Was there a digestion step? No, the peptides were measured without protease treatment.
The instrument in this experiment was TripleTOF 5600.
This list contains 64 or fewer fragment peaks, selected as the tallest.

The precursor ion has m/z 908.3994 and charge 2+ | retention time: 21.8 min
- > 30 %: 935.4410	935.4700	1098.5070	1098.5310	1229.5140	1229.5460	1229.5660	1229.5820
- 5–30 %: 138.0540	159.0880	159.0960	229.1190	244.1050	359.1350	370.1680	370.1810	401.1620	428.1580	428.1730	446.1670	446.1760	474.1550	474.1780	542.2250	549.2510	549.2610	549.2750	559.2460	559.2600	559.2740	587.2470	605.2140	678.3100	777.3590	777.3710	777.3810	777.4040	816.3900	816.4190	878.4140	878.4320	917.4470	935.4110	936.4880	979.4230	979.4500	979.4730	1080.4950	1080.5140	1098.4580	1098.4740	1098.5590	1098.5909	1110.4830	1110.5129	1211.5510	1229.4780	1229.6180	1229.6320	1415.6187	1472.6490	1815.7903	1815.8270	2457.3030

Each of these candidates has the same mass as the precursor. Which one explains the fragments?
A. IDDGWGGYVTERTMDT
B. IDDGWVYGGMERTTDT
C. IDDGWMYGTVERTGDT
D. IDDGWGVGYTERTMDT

Select C (IDDGWMYGTVERTGDT). Tally of matched b and y ions: 6 for A, 6 for B, 12 for C and 6 for D.

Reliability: 99%
Ions assigned:
229.1190 b2
359.1350 internal DGW
401.1620 b4
549.2610 y5
587.2470 b5
678.3100 y6
777.3710 y7
878.4140 y8
917.4470 y9-18
935.4410 y9
1080.4950 y10-18
1098.5070 y10
1211.5510 y11-18
1229.5460 y11
1415.6187 y12
1472.6490 y13
1815.7903 precursor